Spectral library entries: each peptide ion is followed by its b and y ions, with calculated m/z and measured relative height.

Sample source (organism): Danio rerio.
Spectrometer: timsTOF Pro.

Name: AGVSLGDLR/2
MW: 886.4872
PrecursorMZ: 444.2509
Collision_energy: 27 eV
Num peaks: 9
288.2030 482 y2+
315.1663 139 b4+
403.2299 68 y3+
428.2504 116 b5+
460.2514 967 y4+
573.3355 373 y5+
660.3675 999 y6+
759.4359 86 y7+
816.4574 100 y8+

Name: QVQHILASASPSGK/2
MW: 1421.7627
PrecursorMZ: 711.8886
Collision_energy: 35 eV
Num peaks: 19
291.1663 230 y3+
356.1928 664 b3+
388.2191 999 y4+
475.2511 450 y5+
493.2518 313 b4+
546.2882 313 y6+
606.3358 960 b5+
633.3203 401 y7+
704.3574 593 y8+
719.4199 252 b6+
790.4570 110 b7+
817.4414 313 y9+
877.4890 66 b8+
930.5255 230 y10+
948.5261 77 b9+
1035.5582 143 b10+
1067.5844 148 y11+
1195.6429 165 y12+
1294.7114 104 y13+

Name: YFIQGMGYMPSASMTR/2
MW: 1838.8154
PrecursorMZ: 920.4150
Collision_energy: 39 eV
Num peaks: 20
276.1666 352 y2+
311.1390 942 b2+
407.2071 840 y3+
424.2231 942 b3+
494.2391 477 y4+
552.2817 738 b4+
565.2762 352 y5+
609.3031 250 b5+
652.3083 465 y6+
740.3436 329 b6+
749.3610 999 y7+
797.3651 329 b7+
880.4016 693 y8+
960.4284 511 b8+
1043.4648 261 y9+
1091.4689 250 b9+
1100.4863 488 y10+
1231.5269 386 y11+
1288.5482 329 y12+
1416.6068 102 y13+

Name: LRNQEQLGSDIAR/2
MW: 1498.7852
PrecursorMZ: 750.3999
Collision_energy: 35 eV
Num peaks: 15
270.1924 315 b2+
359.2401 999 y3+
384.2354 315 b3+
512.2939 526 b4+
561.2991 526 y5+
618.3206 513 y6+
641.3365 959 b5+
731.4046 631 y7+
769.3951 263 b6+
859.4632 145 y8+
882.4792 500 b7+
988.5058 473 y9+
1116.5643 118 y10+
1141.5596 683 b10+
1230.6073 145 y11+

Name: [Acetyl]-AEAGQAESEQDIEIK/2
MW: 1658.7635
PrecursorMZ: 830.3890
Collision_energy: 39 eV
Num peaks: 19
243.0975 537 b2+
260.1969 204 y2+
314.1347 731 b3+
371.1561 999 b4+
389.2395 472 y3+
499.2147 361 b5+
502.3235 407 y4+
570.2518 805 b6+
617.3505 351 y5+
699.2944 398 b7+
745.4091 111 y6+
786.3264 268 b8+
874.4517 268 y7+
961.4836 768 y8+
1090.5262 92 y9+
1161.5634 296 y10+
1289.6219 83 y11+
1346.6434 240 y12+
1417.6805 92 y13+

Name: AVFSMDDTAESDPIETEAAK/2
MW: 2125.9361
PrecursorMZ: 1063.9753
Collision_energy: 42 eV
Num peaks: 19
289.1870 964 y3+
318.1812 999 b3+
405.2133 911 b4+
418.2296 859 y4+
519.2773 386 y5+
536.2537 771 b5+
648.3199 579 y6+
651.2807 403 b6+
766.3076 175 b7+
858.4567 754 y8+
867.3553 754 b8+
938.3924 421 b9+
973.4836 929 y9+
1060.5157 824 y10+
1067.4351 421 b10+
1154.4670 158 b11+
1189.5583 403 y11+
1260.5955 438 y12+
1269.4940 666 b12+

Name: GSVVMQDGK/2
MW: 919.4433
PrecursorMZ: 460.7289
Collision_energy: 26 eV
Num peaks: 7
204.1343 384 y2+
319.1612 138 y3+
447.2198 645 y4+
578.2603 676 y5+
677.3287 999 y6+
717.3236 492 b7+
776.3971 353 y7+

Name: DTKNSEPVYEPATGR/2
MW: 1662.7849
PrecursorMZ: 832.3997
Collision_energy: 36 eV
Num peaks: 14
345.1768 849 b3+
404.2252 400 y4+
459.2198 866 b4+
501.2780 999 y5+
546.2518 549 b5+
630.3206 533 y6+
675.2944 966 b6+
793.3839 450 y7+
871.4156 466 b8+
892.4523 583 y8+
989.5051 833 y9+
1163.5215 466 b10+
1205.5797 383 y11+
1319.6227 350 y12+

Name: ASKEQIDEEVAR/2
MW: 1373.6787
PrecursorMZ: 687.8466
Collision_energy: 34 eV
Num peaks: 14
345.2245 511 y3+
416.2140 533 b4+
474.2671 411 y4+
544.2725 699 b5+
603.3097 621 y5+
657.3566 122 b6+
718.3366 999 y6+
772.3835 300 b7+
831.4207 544 y7+
901.4261 488 b8+
959.4792 766 y8+
1030.4688 433 b9+
1088.5219 522 y9+
1216.6168 111 y10+

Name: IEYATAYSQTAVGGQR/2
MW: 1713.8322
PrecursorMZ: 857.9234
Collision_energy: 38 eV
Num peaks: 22
243.1339 177 b2+
303.1775 353 y2+
360.1990 267 y3+
406.1973 459 b3+
417.2205 999 y4+
477.2344 237 b4+
516.2889 308 y5+
578.2820 207 b5+
587.3260 308 y6+
649.3192 212 b6+
688.3737 394 y7+
812.3825 146 b7+
816.4323 272 y8+
899.4146 55 b8+
903.4643 101 y9+
1027.4731 55 b9+
1066.5276 151 y10+
1128.5208 197 b10+
1137.5647 227 y11+
1238.6124 50 y12+
1309.6495 131 y13+
1472.7129 146 y14+

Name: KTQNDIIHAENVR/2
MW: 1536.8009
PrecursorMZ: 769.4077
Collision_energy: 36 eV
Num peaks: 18
230.1499 594 b2+
358.2085 688 b3+
388.2303 472 y3+
472.2514 270 b4+
517.2729 324 y4+
587.2784 999 b5+
588.3100 729 y5+
700.3624 270 b6+
725.3689 904 y6+
813.4465 310 b7+
838.4530 985 y7+
950.5054 310 b8+
951.5370 351 y8+
1021.5425 567 b9+
1066.5640 729 y9+
1180.6069 486 y10+
1308.6655 135 y11+
1363.6964 540 b12+

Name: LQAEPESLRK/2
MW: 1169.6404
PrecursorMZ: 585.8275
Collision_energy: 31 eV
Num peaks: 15
242.1499 190 b2+
303.2139 63 y2+
313.1870 97 b3+
416.2980 45 y3+
442.2296 214 b4+
503.3300 120 y4+
539.2824 58 b5+
632.3726 53 y5+
729.4254 999 y6+
755.3570 30 b7+
858.4680 290 y7+
868.4411 15 b8+
929.5051 327 y8+
1024.5422 18 b9+
1057.5636 72 y9+

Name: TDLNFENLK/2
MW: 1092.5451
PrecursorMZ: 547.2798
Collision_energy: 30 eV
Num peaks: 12
217.0819 320 b2+
260.1969 249 y2+
330.1660 225 b3+
374.2398 502 y3+
444.2089 148 b4+
503.2824 368 y4+
591.2773 306 b5+
650.3508 411 y5+
720.3199 201 b6+
764.3937 999 y6+
877.4778 229 y7+
992.5048 115 y8+

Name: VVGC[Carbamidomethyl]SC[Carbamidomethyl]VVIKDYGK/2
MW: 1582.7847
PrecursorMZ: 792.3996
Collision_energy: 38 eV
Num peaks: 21
199.1441 532 b2+
256.1656 266 b3+
367.1976 236 y3+
416.1962 331 b4+
482.2245 721 y4+
503.2282 142 b5+
610.3195 999 y5+
663.2589 485 b6+
723.4036 899 y6+
762.3273 355 b7+
822.4720 461 y7+
861.3958 142 b8+
921.5404 53 y8+
974.4798 142 b9+
1081.5710 59 y9+
1168.6030 538 y10+
1217.6017 53 b11+
1328.6337 53 y11+
1380.6650 272 b12+
1385.6552 189 y12+
1484.7236 142 y13+